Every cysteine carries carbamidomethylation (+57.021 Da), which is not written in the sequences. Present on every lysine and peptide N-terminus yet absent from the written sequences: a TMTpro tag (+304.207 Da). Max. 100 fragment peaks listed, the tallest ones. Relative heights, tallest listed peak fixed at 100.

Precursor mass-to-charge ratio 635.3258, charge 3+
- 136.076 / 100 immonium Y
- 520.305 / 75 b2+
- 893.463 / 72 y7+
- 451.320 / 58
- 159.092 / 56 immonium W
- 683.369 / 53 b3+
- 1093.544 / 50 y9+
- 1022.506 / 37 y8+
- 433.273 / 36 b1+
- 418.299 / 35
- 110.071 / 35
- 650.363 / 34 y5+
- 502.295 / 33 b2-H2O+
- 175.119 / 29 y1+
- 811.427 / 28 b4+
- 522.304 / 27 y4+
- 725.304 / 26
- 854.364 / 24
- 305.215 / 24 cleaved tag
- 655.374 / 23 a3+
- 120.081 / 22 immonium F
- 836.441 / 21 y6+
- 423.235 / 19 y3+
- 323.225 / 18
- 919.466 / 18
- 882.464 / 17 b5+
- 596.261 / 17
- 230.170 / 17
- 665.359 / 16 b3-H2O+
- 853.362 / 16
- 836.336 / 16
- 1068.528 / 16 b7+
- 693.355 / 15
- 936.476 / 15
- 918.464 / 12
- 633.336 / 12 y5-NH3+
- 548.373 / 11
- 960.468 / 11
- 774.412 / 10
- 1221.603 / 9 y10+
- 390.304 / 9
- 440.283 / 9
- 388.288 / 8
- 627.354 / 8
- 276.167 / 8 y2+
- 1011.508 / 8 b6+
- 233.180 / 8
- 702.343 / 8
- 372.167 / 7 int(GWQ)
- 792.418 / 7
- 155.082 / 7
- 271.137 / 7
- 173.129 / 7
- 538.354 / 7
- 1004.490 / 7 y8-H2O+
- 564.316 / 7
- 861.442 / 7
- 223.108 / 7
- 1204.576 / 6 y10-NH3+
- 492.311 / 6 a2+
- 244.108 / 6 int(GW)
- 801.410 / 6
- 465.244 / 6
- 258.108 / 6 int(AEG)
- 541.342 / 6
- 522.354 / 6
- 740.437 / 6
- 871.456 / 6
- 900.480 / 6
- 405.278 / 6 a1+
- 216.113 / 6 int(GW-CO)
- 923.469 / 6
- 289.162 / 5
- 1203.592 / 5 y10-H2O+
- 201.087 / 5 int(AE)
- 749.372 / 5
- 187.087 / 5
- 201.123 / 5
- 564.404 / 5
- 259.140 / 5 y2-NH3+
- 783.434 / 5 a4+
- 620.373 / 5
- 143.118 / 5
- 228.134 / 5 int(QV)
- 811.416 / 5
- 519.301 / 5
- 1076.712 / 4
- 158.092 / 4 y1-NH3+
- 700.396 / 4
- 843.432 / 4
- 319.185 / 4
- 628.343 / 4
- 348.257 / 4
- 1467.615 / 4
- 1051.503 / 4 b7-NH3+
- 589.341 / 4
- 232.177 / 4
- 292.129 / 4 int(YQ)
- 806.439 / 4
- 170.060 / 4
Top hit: QSYQAEGWQVFTR [0.99]
Elemental formula: C80[13C]7H127N21[15N]2O25; Theoretical neutral mass: 1902.9549 Da; Explained intensity: 61%; Bond coverage: 12 of 12; Species: Rattus norvegicus; Neutral mass: 1902.956 Da

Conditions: This one is from Rattus norvegicus. Recorded for this sample: material: hippocampus; time: young adult (8 weeks old at start); tmt mix: ethanol gavage and water gavage rats; fraction: 2. Peptides were produced with trypsin as the protease. MS instrument: Q Exactive HF.